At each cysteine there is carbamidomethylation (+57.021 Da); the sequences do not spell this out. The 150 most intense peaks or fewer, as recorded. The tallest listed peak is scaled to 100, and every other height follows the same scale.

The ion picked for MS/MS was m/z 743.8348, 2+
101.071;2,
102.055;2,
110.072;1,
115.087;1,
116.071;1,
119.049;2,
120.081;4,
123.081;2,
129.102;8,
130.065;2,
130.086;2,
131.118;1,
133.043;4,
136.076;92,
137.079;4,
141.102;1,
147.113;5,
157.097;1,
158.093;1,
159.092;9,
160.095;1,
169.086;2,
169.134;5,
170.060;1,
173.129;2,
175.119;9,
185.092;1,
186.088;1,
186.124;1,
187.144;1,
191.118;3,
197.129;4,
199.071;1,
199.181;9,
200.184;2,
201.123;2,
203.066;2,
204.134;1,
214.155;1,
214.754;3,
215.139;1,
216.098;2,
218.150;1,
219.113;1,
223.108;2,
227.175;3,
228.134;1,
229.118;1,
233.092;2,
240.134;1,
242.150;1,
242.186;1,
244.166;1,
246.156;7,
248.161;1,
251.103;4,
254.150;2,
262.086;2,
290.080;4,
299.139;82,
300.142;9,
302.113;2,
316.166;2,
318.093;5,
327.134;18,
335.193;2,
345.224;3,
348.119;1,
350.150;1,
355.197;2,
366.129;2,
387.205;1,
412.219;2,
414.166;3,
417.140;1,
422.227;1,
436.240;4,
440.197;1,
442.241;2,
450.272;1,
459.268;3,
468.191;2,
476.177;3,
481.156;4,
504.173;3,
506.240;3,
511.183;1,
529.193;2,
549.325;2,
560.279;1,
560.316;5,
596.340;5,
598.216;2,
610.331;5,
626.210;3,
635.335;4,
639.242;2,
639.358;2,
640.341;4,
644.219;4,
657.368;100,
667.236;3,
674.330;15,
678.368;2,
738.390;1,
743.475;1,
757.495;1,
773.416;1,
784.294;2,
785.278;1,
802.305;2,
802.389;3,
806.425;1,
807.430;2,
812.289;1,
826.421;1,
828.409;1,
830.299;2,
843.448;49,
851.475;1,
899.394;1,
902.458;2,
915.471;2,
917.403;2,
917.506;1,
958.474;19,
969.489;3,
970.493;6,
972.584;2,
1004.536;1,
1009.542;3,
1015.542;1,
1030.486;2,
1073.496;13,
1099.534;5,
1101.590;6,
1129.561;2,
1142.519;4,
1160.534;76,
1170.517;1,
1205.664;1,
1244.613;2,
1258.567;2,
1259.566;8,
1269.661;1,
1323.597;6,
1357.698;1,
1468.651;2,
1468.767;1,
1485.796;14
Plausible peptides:
- YYSDDWPTNVAR	0.99
Molecular formula: C67H91N17O22
Calculated monoisotopic mass: 1485.6525 Da
Matched intensity: 70%
Backbone bonds with an ion: 11 of 11
Neutral mass: 1485.655 Da
Residues the ladder does not order: none
Annotation: 136.076 is immonium Y | 137.079 is immonium Y+i | 158.093 is y1-17 | 159.092 is immonium W | 160.095 is immonium W+i | 175.119 is y1 | 203.066 is int. SD | 216.098 is int. TN | 223.108 is int. YS-28 | 233.092 is int. YS-18 | 246.156 is y2 | 251.103 is int. YS | 299.139 is a2 | 300.142 is a2+i | 302.113 is int. DW | 318.093 is int. SDD | 327.134 is b2 | 345.224 is y3 | 348.119 is int. YSD-18 | 366.129 is int. YSD | 412.219 is int. PTNV | 414.166 is b3 | 417.140 is int. DDW | 422.227 is y7^2 | 442.241 is y4-17 | 459.268 is y4 | 481.156 is int. YSDD | 504.173 is int. SDDW | 511.183 is b4-18 | 529.193 is b4 | 560.316 is y5 | 626.210 is b5-18 | 639.358 is y6-18 | 640.341 is y6-17 | 644.219 is b5 | 657.368 is y6 | 802.305 is a6 | 812.289 is b6-18 | 826.421 is y7-17 | 830.299 is b6 | 843.448 is y7 | 958.474 is y8 | 1073.496 is y9 | 1142.519 is y10-18 | 1160.534 is y10 | 1323.597 is y11

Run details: Organism: Nicotiana benthamiana. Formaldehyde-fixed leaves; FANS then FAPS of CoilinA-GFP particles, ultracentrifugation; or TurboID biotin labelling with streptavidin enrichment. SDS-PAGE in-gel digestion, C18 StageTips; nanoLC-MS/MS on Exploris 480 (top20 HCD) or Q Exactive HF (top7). Proteins were digested with trypsin. Note that fragments of known charge are reported as if singly charged.